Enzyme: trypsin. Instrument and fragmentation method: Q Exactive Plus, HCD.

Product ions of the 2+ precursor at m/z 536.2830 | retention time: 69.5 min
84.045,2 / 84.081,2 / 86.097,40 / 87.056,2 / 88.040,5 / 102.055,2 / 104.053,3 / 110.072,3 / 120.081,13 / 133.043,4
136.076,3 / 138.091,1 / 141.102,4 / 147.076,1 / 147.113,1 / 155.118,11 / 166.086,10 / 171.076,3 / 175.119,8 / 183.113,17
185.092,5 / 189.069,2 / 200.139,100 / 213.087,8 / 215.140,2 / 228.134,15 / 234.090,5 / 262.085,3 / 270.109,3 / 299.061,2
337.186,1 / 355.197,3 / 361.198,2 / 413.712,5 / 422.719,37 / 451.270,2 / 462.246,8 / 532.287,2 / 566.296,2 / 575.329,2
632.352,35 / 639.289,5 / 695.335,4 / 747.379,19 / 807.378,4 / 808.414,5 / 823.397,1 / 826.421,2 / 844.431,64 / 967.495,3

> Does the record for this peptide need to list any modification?
No, there is none to report.

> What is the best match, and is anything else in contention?
1. NLPDGLTWR | secure, 99%

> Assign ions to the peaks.
- 86.097: L/I immonium
- 87.056: a1
- 88.040: D immonium
- 175.119: y1
- 185.092: int PD-CO
- 200.139: a2
- 213.087: int PD
- 215.140: int LT
- 228.134: b2
- 270.109: int PDG
- 361.198: y2
- 413.712: y7-H2O^2
- 422.719: y7^2
- 462.246: y3
- 575.329: y4
- 632.352: y5
- 747.379: y6
- 826.421: y7-H2O
- 844.431: y7